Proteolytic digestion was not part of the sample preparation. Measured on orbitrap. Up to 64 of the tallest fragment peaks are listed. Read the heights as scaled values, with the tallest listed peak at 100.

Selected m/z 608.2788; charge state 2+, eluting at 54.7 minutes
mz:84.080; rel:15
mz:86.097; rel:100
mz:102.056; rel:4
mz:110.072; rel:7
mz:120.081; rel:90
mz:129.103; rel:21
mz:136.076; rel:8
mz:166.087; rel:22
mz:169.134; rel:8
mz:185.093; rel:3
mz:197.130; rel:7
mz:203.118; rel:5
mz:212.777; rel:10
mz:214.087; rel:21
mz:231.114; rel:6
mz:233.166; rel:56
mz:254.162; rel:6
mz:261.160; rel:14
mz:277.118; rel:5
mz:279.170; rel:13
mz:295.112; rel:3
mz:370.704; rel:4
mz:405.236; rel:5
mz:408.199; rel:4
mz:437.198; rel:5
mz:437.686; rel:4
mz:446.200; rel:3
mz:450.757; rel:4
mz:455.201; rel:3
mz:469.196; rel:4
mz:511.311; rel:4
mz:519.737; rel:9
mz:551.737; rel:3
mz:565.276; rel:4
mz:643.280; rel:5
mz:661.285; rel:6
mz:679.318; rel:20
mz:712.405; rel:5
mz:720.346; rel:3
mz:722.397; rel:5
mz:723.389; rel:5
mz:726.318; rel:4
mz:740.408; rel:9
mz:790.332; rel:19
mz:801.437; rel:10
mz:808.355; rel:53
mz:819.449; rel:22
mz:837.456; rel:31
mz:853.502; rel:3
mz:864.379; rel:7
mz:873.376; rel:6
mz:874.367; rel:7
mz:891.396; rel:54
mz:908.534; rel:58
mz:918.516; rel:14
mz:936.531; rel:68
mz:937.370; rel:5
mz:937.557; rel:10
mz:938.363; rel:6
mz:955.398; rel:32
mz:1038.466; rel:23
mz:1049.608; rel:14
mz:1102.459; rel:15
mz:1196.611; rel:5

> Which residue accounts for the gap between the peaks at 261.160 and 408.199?
A residue mass of 147.035, that of methionine (M) with oxidation, matches the observed gap of 147.039.

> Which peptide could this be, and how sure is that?
IFM[Oxidation]ENRNEF
Reliability: near certain
Other possibilities: none

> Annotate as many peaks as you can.
| m/z | ion |
|---|---|
| 166.087 | y(1) |
| 565.276 | y(4) |
| 679.318 | y(5) |
| 808.355 | y(6) |
| 955.398 | y(7) |
| 1102.459 | y(8) |
| 551.737 | y(8)^2 |
| 261.160 | b(2) |
| 408.199 | b(3) |
| 277.118 | y(2)-H2O |
| 891.396 | y(7)-CH4SO |
| 938.363 | y(7)-NH3 |
| 469.196 | y(7)-H2O^2 |
| 1038.466 | y(8)-CH4SO |
| 519.737 | y(8)-CH4SO^2 |
| 233.166 | a(2) |
| 295.112 | int(FM[Oxidation]) |
| 86.097 | Imm-L/I |
| 102.056 | Imm-E |
| 120.081 | Imm-F |

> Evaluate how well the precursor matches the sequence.
That is an error of +3.3 ppm, since the calculated m/z is 608.2768.

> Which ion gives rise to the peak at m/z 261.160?
That peak, m/z 261.160, is b(2): the first 2 residues (IF), charge 1+.

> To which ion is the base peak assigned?
The signal at m/z 86.097 is annotated Imm-L/I: the immonium ion of leucine or isoleucine.